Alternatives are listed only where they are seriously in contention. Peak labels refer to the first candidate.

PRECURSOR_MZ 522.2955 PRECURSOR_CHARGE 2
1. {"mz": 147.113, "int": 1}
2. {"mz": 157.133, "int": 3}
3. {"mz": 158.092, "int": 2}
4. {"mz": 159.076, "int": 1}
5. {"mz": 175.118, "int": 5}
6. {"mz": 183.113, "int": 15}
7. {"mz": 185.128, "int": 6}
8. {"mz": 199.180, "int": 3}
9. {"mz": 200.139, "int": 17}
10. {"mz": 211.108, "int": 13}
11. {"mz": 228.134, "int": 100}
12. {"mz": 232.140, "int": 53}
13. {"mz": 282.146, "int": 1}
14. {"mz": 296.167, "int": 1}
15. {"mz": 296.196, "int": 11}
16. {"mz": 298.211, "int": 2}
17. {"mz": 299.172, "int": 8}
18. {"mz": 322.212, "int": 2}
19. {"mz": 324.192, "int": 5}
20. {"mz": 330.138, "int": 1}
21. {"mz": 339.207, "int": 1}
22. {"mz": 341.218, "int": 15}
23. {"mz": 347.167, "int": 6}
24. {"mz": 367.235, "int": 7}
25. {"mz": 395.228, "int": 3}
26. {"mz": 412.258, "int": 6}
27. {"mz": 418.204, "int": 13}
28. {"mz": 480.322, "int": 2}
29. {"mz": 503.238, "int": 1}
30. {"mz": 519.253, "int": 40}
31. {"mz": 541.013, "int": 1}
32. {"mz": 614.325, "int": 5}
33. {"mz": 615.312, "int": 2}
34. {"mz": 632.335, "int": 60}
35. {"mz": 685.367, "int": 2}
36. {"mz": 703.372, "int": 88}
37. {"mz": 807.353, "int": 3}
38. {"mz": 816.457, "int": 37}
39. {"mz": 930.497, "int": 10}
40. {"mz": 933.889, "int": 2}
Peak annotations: 175.118 -> y1; 232.140 -> y2; 347.167 -> y3; 418.204 -> y4; 519.253 -> y5; 632.335 -> y6; 703.372 -> y7; 816.457 -> y8; 930.497 -> y9; 228.134 -> b2; 341.218 -> b3; 412.258 -> b4; 158.092 -> y1-NH3; 330.138 -> y3-NH3; 614.325 -> y6-H2O; 615.312 -> y6-NH3; 685.367 -> y7-H2O; 211.108 -> b2-NH3; 324.192 -> b3-NH3; 395.228 -> b4-NH3; 200.139 -> a2; 157.133 -> int(IA-CO); 185.128 -> int(IA); 298.211 -> int(IAL); 299.172 -> int(NIA)
Candidate sequences:
  LNIALTADGR (99%)
Modified residues: none
Elemental formula: C44H78N14O15
Theoretical neutral mass: 1042.5771 Da
Share of listed intensity explained: 91%
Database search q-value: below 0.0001
Neutral mass: 1042.576 Da
Order not shown by the fragments: none

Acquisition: The sample: organism: Bdellovibrio bacteriovorus; material: cells; extract: whole cell extract; method: Q Exactive, HCD, 120 min gradient. Proteolytic enzyme: trypsin. Ions fragmented via HCD.